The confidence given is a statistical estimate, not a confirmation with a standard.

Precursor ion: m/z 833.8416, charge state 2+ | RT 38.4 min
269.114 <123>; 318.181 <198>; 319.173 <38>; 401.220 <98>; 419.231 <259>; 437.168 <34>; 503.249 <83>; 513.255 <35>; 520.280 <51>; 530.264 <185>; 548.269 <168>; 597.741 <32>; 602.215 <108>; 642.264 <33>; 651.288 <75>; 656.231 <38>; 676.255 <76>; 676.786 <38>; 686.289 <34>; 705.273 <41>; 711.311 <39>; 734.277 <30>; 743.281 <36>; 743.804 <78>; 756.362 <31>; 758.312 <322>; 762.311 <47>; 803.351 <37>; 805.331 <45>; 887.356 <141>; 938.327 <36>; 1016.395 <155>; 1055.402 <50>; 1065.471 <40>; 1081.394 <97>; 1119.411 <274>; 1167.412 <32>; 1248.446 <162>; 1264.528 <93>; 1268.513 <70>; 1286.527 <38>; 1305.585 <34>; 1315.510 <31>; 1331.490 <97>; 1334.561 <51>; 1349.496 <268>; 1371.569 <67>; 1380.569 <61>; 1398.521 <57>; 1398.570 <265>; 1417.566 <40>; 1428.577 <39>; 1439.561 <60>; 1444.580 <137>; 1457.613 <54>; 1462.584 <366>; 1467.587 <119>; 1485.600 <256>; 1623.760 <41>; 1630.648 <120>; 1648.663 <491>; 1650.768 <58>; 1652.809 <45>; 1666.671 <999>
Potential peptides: {"GFLTECEERM(+15.99)GESY": "very high"}
PTMs: oxidation on M10
Elemental formula: C69H103N17O27S2
Theoretical neutral mass: 1665.6651 Da
Error: +2.1 ppm
Matched intensity: 70%
Bond coverage: 11 of 13
Peak annotations:
  269.114 y2
  318.181 b3
  401.220 b4-H2O
  419.231 b4
  437.168 y4-H2O
  520.280 a5
  530.264 b5-H2O
  548.269 b5
  597.741 b10-H2O++
  602.215 y5
  651.288 b6
  758.312 y6
  762.311 b7-H2O
  805.331 y13++
  887.356 y7
  1016.395 y8
  1065.471 b9
  1119.411 y9
  1248.446 y10
  1331.490 y11-H2O
  1349.496 y11
  1380.569 b12-H2O
  1398.570 b12
  1444.580 y12-H2O
  1457.613 a13
  1462.584 y12
  1467.587 b13-H2O
  1485.600 b13
  1666.671 precursor

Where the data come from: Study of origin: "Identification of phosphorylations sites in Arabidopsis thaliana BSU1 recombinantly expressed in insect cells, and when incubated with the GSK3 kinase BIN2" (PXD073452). Sample organism: Arabidopsis thaliana. Proteolysis: chymotrypsin.